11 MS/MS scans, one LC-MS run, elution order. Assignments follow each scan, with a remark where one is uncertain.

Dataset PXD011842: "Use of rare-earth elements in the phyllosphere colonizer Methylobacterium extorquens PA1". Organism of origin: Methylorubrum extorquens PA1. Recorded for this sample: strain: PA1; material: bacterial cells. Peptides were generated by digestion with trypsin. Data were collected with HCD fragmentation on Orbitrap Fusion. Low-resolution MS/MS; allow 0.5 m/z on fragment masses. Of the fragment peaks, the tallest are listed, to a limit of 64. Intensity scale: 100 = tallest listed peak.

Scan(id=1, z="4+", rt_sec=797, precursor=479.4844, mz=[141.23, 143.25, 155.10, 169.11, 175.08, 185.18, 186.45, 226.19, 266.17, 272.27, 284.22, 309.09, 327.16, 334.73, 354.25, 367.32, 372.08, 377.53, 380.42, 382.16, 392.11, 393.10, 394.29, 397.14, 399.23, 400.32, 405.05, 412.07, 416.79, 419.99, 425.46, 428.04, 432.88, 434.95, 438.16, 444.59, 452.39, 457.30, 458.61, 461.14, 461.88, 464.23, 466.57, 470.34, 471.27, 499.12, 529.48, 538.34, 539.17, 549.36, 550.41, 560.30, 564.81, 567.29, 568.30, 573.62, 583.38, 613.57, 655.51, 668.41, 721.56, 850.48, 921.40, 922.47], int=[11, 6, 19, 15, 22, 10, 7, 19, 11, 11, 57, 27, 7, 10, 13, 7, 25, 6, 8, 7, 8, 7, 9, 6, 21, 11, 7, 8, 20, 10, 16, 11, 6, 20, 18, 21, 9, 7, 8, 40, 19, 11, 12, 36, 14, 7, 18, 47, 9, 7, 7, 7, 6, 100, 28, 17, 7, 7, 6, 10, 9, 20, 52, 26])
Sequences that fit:
1. (+27.99)-HVQRGDEAPGATTPASHR 0.85
Identified fragments: 175.08 y1; 284.22 y5(2+); 382.16 y3-NH3; 399.23 y3; 416.79 b12(3+) or b7-H2O(2+); 461.14 b8(2+); 470.34 y4; 471.27 y4 iso1; 538.34 b10(2+); 564.81 b11-H2O(2+); 567.29 y5; 568.30 y5 iso1; 655.51 y13(2+); 668.41 y6; 850.48 b7; 921.40 b8; 922.47 b8 iso1

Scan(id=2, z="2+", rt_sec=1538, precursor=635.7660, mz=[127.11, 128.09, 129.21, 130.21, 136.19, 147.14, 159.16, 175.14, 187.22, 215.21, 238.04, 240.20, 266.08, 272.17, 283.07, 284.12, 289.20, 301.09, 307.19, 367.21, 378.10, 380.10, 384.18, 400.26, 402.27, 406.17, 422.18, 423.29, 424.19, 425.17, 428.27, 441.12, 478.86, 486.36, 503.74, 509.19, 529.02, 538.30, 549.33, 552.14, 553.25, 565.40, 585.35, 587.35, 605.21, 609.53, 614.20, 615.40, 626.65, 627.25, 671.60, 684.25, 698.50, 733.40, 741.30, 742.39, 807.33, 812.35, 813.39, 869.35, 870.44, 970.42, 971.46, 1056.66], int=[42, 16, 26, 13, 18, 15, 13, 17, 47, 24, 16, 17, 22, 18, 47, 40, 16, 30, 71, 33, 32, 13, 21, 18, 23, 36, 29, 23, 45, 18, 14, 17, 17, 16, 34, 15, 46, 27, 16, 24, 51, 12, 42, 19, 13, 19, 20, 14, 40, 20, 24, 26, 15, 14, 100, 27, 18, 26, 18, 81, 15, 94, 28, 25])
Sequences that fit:
1. (+43.01)-EKTGAGMMDC(+57.02)K 0.60
2. EK(+43.01)TGAGMMDC(+57.02)K 0.30
The doubt is over which residue is modified.
Identified fragments (best match): 129.21 y1-H2O; 147.14 y1; 283.07 b2-H2O; 289.20 y2-H2O; 301.09 b2; 307.19 y2; 384.18 b3-H2O; 402.27 b3; 422.18 y3; 553.25 y4; 587.35 b6; 626.65 precursor-H2O(2+); 684.25 y5; 741.30 y6; 742.39 y6 iso1; 812.35 y7; 869.35 y8; 870.44 y8 iso1; 970.42 y9; 971.46 y9 iso1

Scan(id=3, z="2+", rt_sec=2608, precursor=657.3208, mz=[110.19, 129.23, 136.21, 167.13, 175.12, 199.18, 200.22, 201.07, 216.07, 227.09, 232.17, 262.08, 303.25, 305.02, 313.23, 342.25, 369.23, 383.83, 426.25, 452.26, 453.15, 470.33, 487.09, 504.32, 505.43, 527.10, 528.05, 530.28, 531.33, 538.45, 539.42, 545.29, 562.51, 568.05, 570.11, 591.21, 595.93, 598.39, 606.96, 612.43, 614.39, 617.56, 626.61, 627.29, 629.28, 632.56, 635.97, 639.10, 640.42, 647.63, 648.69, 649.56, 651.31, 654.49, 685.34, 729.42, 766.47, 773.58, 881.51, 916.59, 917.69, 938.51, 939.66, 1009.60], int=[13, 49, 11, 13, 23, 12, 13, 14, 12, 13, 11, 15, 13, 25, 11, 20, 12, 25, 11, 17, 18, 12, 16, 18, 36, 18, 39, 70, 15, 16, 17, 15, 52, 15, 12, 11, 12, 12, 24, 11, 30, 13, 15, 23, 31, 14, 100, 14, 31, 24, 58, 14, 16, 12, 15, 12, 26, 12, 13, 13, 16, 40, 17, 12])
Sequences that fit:
1. (+43.01)-FNAGDHVGAVAGR 0.80
Identified fragments: 110.19 H immonium; 175.12 y1; 232.17 y2; 303.25 y3; 305.02 b2; 383.83 y8(2+) or b7-H2O(2+); 505.43 y11(2+); 530.28 y6; 531.33 y6 iso1; 562.51 y12(2+); 629.28 y7; 648.69 precursor-H2O(2+); 685.34 b6; 766.47 y8; 881.51 y9; 938.51 y10; 939.66 y10 iso1; 1009.60 y11

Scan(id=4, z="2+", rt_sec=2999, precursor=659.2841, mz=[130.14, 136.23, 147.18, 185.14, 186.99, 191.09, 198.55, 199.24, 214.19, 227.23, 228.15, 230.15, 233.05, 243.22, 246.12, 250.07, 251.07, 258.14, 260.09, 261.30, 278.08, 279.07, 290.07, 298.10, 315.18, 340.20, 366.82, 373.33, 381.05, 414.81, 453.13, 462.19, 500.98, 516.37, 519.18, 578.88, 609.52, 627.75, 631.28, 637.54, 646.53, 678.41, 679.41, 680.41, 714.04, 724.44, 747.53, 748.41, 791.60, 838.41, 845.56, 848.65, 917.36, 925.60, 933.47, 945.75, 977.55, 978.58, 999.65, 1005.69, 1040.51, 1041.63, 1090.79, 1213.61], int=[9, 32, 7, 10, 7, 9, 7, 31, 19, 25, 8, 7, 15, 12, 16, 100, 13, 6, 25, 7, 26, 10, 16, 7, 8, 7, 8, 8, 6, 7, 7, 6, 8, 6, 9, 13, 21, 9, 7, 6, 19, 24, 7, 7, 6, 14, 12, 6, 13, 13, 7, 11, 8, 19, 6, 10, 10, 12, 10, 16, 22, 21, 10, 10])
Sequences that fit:
1. NYDSNN(+0.98)FSDLK 0.85
2. NYDSN(+0.98)NFSDLK 0.10
The doubt is over which residue is modified.
Identified fragments (best match): 130.14 y1-NH3; 136.23 Y immonium; 147.18 y1; 243.22 y2-NH3; 250.07 a2; 260.09 b2-H2O or y2; 278.08 b2; 609.52 y5; 724.44 y6; 838.41 y7; 925.60 y8; 1040.51 y9

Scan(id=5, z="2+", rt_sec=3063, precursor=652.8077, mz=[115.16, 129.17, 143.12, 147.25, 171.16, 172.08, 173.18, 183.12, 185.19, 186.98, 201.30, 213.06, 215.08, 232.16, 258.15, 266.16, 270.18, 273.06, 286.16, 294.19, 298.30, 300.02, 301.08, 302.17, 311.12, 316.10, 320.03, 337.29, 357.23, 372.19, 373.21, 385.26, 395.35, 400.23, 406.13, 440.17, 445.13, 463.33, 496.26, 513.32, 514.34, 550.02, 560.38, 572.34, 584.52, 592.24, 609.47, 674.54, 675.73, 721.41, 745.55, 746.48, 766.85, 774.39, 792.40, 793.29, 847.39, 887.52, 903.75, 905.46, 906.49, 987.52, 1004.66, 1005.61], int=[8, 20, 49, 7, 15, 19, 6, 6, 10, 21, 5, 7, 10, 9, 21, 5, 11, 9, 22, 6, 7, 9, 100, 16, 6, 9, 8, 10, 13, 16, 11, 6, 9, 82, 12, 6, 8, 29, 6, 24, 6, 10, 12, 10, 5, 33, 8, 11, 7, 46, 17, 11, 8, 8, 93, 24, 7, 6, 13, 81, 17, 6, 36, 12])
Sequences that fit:
1. (+43.01)-AGEVIAEEGSSGR 0.90
Identified fragments: 115.16 b1; 172.08 b2; 215.08 y2-NH3; 232.16 y2; 273.06 a3; 301.08 b3; 372.19 a4; 400.23 b4; 406.13 y4; 463.33 y5; 496.26 b5-NH3; 513.32 b5; 514.34 b5 iso1; 584.52 b6; 592.24 y6; 721.41 y7; 774.39 y8-H2O; 792.40 y8; 793.29 y8 iso1; 887.52 y9-H2O; 905.46 y9; 906.49 y9 iso1; 987.52 y10-NH3; 1004.66 y10; 1005.61 y10 iso1

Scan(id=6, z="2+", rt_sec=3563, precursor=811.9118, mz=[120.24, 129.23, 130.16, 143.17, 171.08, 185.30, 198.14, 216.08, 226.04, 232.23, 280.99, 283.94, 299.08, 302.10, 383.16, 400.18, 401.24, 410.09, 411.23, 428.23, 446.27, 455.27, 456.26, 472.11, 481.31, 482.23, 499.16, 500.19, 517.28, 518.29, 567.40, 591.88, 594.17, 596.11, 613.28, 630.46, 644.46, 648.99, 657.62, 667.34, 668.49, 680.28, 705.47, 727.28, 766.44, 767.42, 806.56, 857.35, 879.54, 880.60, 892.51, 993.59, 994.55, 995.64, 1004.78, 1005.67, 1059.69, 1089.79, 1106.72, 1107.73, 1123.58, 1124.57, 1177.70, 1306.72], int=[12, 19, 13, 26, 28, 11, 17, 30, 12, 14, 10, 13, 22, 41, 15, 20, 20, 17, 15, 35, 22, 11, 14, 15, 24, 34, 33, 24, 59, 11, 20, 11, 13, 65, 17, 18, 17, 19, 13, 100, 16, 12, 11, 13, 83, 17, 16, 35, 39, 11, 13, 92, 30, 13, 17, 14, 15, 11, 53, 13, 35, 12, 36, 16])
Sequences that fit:
1. (+57.02)-GTTEAINLVANSYGR 0.45
Identified fragments: 198.14 b2-H2O; 216.08 b2; 232.23 y2; 428.23 b4-H2O; 446.27 b4; 482.23 y4; 517.28 b5; 518.29 b5 iso1; 630.46 b6; 667.34 y6; 668.49 y6 iso1; 727.28 b7-NH3; 766.44 y7; 767.42 y7 iso1; 857.35 b8; 879.54 y8; 880.60 y8 iso1; 993.59 y9; 994.55 y9 iso1; 1106.72 y10; 1107.73 y10 iso1; 1123.58 b11-H2O; 1177.70 y11; 1306.72 y12

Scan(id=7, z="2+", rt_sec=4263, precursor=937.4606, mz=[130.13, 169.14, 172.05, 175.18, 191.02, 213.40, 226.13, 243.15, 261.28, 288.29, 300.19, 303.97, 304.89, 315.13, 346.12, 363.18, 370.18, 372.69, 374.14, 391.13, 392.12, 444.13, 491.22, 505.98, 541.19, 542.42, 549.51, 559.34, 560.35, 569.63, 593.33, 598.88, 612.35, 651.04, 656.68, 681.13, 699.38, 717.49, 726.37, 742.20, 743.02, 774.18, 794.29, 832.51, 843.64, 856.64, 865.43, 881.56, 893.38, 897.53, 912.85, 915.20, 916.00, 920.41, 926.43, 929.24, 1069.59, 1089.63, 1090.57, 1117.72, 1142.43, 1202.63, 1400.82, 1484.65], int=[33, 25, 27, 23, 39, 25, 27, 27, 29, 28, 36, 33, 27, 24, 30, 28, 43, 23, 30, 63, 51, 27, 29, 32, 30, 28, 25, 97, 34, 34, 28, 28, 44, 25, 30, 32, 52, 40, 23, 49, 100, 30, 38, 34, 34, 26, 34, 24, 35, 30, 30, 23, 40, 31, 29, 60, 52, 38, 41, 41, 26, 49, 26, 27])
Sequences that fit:
1. (+43.01)-M(+15.99)LSPAILGEEHYEVAR 0.90
Identified fragments: 175.18 y1; 191.02 b1; 303.97 b2; 363.18 a3; 391.13 b3; 541.19 b5-H2O; 559.34 b5; 560.35 b5 iso1; 774.18 y6; 1089.63 y9; 1202.63 y10; 1400.82 b12

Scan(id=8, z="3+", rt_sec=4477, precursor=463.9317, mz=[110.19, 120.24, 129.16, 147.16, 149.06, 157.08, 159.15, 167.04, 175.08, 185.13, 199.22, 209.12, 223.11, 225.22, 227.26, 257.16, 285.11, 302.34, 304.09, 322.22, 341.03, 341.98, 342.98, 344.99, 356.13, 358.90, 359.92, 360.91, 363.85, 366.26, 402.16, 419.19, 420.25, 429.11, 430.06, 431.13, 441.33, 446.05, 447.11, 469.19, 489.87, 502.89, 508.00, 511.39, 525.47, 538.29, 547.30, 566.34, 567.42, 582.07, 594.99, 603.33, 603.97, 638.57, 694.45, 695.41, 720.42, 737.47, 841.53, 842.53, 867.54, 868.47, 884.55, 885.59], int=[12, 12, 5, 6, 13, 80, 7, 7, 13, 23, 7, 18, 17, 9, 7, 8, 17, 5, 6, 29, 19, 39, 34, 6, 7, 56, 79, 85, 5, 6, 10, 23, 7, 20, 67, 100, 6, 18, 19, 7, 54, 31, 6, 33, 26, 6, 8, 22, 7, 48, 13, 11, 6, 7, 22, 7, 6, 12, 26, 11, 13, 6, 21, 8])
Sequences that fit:
1. (+43.01)-ALLAHFKFPFR 0.50
2. ALLAHFK(+43.01)FPFR 0.40
The doubt is over which residue is modified.
Identified fragments (best match): 110.19 H immonium; 120.24 F immonium; 157.08 y1-H2O; 175.08 y1; 322.22 y2; 402.16 y3-NH3; 419.19 y3; 420.25 y3 iso1; 489.87 y7(2+); 525.47 y8(2+); 566.34 y4; 567.42 y4 iso1; 582.07 y9(2+); 638.57 y10(2+); 694.45 y5; 695.41 y5 iso1; 841.53 y6; 842.53 y6 iso1

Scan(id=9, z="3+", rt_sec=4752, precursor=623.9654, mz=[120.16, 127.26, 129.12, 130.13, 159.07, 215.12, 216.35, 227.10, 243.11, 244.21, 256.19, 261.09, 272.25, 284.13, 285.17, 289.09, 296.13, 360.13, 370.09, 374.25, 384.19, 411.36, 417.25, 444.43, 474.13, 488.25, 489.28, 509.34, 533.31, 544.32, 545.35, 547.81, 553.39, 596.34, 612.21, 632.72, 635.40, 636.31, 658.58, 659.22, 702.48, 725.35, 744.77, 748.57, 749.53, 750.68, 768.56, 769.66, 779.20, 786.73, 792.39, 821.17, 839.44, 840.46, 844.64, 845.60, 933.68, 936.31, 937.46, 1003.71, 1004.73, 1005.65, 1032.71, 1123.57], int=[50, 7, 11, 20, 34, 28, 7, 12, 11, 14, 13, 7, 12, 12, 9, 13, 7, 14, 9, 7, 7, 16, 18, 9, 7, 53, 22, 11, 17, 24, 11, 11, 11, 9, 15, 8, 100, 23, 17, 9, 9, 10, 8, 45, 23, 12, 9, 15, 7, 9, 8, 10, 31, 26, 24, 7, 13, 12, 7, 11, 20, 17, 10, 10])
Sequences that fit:
1. (+43.01)-QTHWQDPWLFAQNR 0.70
Identified fragments: 120.16 F immonium; 159.07 W immonium; 256.19 b2-NH3; 272.25 y2-NH3; 289.09 y2; 417.25 y3; 488.25 y4; 489.28 y4 iso1; 596.34 b4; 635.40 y5; 636.31 y5 iso1; 748.57 y6; 749.53 y6 iso1; 839.44 b6; 936.31 b7; 937.46 b7 iso1

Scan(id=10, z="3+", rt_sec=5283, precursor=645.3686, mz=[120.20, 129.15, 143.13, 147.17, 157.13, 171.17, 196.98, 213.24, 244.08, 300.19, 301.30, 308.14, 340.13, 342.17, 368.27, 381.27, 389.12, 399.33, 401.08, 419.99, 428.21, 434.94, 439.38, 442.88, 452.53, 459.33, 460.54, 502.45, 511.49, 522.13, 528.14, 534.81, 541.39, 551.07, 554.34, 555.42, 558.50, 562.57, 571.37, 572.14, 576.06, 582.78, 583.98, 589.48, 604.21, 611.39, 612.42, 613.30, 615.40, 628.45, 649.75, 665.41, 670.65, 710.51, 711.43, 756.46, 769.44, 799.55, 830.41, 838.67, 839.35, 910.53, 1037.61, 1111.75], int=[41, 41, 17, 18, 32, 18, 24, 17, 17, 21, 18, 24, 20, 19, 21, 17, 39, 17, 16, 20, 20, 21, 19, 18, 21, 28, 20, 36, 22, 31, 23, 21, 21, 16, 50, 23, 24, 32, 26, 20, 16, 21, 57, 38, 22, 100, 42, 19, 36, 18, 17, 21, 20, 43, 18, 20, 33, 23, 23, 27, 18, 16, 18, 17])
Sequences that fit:
1. (+43.01)-ANKLTGPILC(+57.02)LVGPPGVGK 0.75
Identified fragments: 129.15 y1-H2O; 147.17 y1; 419.99 b8(2+); 554.34 y6; 555.42 y6 iso1; 571.37 b5; 611.39 y7; 612.42 y7 iso1; 628.45 b6; 710.51 y8; 711.43 y8 iso1; 838.67 b8; 910.53 y18(2+); 1111.75 b10

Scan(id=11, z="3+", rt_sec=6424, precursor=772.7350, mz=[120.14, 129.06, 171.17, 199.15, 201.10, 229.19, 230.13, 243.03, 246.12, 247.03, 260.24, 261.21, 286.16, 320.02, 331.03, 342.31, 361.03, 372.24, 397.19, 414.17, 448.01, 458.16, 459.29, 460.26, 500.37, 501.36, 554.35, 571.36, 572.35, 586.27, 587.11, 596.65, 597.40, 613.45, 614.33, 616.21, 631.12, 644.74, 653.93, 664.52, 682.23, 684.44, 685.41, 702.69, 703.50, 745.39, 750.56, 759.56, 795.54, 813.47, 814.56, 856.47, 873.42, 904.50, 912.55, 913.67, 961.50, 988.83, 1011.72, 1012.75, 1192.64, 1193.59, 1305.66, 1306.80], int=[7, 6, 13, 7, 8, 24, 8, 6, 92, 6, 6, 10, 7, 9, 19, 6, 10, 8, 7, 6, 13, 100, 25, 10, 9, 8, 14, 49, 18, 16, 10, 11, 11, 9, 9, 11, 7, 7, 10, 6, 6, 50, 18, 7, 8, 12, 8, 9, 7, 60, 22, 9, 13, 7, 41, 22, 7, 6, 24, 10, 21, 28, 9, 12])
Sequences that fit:
1. AK(+43.01)EELMQFDGLVVEILPDAR 0.50
2. (+43.01)-AKEELMQFDGLVVEILPDAR 0.30
The doubt is over which residue is modified.
Identified fragments (best match): 120.14 F immonium; 229.19 y2-NH3; 243.03 b2; 246.12 y2; 286.16 y5(2+); 372.24 b3; 458.16 y4; 459.29 y4 iso1; 571.36 y5; 572.35 y5 iso1; 596.65 b10(2+); 614.33 b5; 684.44 y6; 685.41 y6 iso1; 745.39 b6; 795.54 y7-H2O; 813.47 y7; 814.56 y7 iso1; 856.47 b7-NH3; 873.42 b7; 912.55 y8; 913.67 y8 iso1; 1011.72 y9; 1012.75 y9 iso1; 1192.64 b10; 1305.66 b11